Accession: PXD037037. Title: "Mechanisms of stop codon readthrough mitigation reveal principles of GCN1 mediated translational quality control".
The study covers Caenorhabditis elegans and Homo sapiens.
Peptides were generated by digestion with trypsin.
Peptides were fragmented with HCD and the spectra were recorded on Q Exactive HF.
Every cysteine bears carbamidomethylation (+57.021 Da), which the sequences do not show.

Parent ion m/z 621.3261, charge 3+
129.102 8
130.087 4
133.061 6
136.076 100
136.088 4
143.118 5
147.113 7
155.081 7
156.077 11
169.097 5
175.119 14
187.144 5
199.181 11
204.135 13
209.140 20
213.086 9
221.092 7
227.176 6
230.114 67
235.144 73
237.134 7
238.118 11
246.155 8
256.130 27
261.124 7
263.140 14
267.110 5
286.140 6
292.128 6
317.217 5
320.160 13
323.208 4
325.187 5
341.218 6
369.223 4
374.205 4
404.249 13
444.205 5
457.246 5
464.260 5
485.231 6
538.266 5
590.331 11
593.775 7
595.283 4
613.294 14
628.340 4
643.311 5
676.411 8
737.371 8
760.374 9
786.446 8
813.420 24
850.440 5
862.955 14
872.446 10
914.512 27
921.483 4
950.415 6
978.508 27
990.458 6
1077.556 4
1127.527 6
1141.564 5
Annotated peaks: {"175.119": "y1 +R", "246.155": "y2 +A", "464.260": "y4 +AF", "676.411": "y6 +VI", "813.420": "y14 2+", "862.955": "y15 2+ +V", "237.134": "b2 +HV", "444.205": "b7 2+", "593.775": "b10 2+ +IAD", "643.311": "b11 2+ +V", "209.140": "a2", "286.140": "internal-ADV", "136.076": "imm. Y"}
Putative peptide: HVYSREDIADVIAFAR (almost certain, 99%)
Precursor error: +4.4 ppm | Cleavages seen: 8 of 15 | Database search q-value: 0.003 | Taxon: Caenorhabditis elegans | Neutral mass: 1860.956 Da
Another precursor seems to contribute: VYGALM[Oxidation]WSLGK, 2+, precursor 620.83. Ions: y1 147.113, y2 204.135, b2 263.140, y3 317.217, b3 320.160, y4 404.249, y5 590.331, y8 921.483, y9 978.508, y10 1141.564